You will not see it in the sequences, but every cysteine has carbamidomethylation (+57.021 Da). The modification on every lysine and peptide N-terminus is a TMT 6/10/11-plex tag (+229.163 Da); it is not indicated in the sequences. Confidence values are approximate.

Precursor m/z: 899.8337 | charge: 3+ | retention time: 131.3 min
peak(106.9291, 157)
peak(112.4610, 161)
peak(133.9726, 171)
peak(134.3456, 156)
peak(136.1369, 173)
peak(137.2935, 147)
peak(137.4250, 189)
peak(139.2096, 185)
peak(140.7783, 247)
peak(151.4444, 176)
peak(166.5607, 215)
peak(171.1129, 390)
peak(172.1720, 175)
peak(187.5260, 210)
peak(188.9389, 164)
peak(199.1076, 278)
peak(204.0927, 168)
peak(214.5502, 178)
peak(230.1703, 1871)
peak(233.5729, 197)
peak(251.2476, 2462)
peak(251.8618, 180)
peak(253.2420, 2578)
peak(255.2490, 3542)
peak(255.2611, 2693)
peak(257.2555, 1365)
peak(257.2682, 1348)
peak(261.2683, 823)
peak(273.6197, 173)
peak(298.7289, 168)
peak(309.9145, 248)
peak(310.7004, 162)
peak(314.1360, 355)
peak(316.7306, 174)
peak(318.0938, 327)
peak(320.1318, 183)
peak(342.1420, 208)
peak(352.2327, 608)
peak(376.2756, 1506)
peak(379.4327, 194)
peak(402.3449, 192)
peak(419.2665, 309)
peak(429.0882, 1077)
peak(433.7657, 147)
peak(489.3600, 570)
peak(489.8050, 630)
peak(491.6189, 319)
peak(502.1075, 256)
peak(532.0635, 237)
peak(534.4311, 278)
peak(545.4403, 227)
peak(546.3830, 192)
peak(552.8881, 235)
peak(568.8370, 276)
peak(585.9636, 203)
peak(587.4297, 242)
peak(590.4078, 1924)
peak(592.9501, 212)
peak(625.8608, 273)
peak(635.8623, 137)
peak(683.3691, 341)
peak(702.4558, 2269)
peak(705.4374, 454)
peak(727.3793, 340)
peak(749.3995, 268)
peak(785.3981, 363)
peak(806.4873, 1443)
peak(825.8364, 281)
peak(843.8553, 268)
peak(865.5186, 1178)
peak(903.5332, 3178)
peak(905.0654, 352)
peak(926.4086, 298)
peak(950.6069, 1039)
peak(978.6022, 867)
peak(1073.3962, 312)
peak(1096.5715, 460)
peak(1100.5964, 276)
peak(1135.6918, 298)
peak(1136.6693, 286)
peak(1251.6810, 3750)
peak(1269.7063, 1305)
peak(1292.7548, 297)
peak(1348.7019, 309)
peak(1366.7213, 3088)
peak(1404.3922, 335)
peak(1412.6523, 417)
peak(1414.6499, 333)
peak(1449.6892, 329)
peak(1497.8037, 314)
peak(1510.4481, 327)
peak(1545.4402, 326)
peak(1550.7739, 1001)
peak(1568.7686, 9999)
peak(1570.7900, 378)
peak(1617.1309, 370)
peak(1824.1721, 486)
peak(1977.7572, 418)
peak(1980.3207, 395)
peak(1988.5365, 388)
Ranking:
- KDYLTGDN[Deamidated]SDIIPTDTIK, confident
Chemical formula: C111[13C]12H200N23[15N]3O40; Calculated monoisotopic mass: 2696.4729 Da; Explained intensity: 47%
Peak identities: 1568.7686 b10; 903.5332 y6; 1366.7213 b8; 702.4558 b2; 590.4078 y3; 230.1703 whole tag; 376.2756 y1; 806.4873 y5; 865.5186 b3; 950.6069 a4; 1550.7739 b10-H2O; 978.6022 b4; 489.8050 b4^2; 489.3600 y2; 705.4374 y4; 171.1129 internal PT-CO; 314.1360 internal PTD; 727.3793 b9^2; 318.0938 internal DN[Deamidated]S; 1348.7019 b8-H2O; 1136.6693 b6; 199.1076 internal PT; 568.8370 b6^2; 587.4297 b1

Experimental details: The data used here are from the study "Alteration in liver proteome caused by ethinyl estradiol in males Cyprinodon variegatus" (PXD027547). The sample was obtained from Cyprinodon variegatus. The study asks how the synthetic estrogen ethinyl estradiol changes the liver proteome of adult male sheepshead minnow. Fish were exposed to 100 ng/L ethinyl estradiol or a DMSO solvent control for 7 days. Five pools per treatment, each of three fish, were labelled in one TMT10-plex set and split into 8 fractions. Experimental condition: run type: fraction series; material: liver; sex: male; TMT mix: 5 ethinyl estradiol 100 ng/L pools and 5 solvent control (DMSO) pools; time: 7 days exposure. Proteolysis: trypsin. Note that the instrument was LTQ Orbitrap Elite.